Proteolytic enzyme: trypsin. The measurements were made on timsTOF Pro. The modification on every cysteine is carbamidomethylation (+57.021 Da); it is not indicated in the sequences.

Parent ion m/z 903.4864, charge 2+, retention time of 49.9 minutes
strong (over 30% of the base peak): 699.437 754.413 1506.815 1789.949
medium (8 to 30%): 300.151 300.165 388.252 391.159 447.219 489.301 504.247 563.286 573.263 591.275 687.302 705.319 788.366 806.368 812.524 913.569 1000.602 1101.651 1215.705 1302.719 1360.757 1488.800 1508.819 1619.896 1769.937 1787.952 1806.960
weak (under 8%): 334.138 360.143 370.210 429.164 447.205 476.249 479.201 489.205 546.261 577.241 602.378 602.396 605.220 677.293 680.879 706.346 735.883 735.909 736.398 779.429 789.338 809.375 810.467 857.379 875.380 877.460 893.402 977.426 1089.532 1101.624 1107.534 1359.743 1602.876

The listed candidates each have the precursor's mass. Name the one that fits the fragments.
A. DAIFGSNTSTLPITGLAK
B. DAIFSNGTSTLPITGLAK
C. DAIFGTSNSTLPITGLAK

DAIFGSNTSTLPITGLAK, choice A. b and y ion matches: 20 for A, 18 for B and 18 for C.

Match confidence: very strong
What each peak is: 388.252 (y4), 489.301 (y5), 699.437 (y7), 812.524 (y8), 913.569 (y9), 1000.602 (y10), 1101.651 (y11), 1215.705 (y12), 1302.719 (y13), 1359.743 (y14), 1506.815 (y15), 1619.896 (y16), 300.151 (b3), 447.219 (b4), 504.247 (b5), 591.275 (b6), 705.319 (b7), 806.368 (b8), 893.402 (b9), 1107.534 (b11), 1488.800 (y15-H2O), 1602.876 (y16-NH3), 573.263 (b6-H2O), 687.302 (b7-H2O), 788.366 (b8-H2O), 789.338 (b8-NH3), 875.380 (b9-H2O), 977.426 (b10-NH3), 1089.532 (b11-H2O), 476.249 (a5), 563.286 (a6)